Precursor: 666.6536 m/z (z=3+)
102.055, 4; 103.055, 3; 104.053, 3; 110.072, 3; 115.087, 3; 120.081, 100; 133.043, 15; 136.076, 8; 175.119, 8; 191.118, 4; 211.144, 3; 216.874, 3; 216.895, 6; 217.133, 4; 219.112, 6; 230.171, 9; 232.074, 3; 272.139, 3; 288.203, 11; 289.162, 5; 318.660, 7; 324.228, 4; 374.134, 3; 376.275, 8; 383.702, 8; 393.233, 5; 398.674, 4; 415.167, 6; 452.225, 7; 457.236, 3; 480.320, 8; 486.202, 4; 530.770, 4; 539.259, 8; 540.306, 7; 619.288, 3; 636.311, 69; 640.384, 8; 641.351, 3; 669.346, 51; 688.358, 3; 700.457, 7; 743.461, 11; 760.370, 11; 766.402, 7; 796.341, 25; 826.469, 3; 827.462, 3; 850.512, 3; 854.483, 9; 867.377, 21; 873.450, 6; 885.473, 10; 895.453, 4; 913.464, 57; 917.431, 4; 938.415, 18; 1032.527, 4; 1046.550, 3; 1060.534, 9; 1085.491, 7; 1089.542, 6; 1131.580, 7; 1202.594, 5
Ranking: {"(+229.16)-YFEPFFAAC(+57.02)PSYGGR": "99%"}
Mods: a TMT 6/10/11-plex tag on the N-terminus and carbamidomethylation on C9
Elemental formula: C92[13C]4H129N20[15N]O24S
Calculated monoisotopic mass: 1996.9345 Da
Error: +2.3 ppm
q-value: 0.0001
Source protein: Lipoma-preferred partner homolog (Lpp, Q5XI07)
Location: 293-307
Organism: Rattus norvegicus
Stretches of unproven order: none
Identified fragments: immonium E at 102.06 | immonium F at 120.08 | immonium C(cam) at 133.04 | immonium Y at 136.08 | y1 at 175.12 | internal FA-CO at 191.12 | internal FA at 219.11 | whole tag at 230.17 | internal AC(+57.02) at 232.07 | y3-NH3 at 272.14 | y3 at 289.16 | y6 2+ at 318.66 | b1 at 393.23 | y7 2+ at 398.67 | y4 at 452.23 | y5 at 539.26 | b2 at 540.31 | y6-NH3 at 619.29 | y6 at 636.31 | a3 at 641.35 | b3 at 669.35 | b4 at 766.40 | y7 at 796.34 | y8 at 867.38 | a5 at 885.47 | b5-H2O at 895.45 | b5 at 913.46 | y9 at 938.42 | b6 at 1060.53 | y10 at 1085.49 | b7 at 1131.58

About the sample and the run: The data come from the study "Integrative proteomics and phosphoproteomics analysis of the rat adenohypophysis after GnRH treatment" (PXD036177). The sample material stems from Rattus norvegicus. Recorded for this sample: material: adenohypophysis; multiplexed conditions: negative control and GnRH (gonadorelin) treated. For digestion, trypsin was used. Data were collected with HCD fragmentation on Q Exactive HF.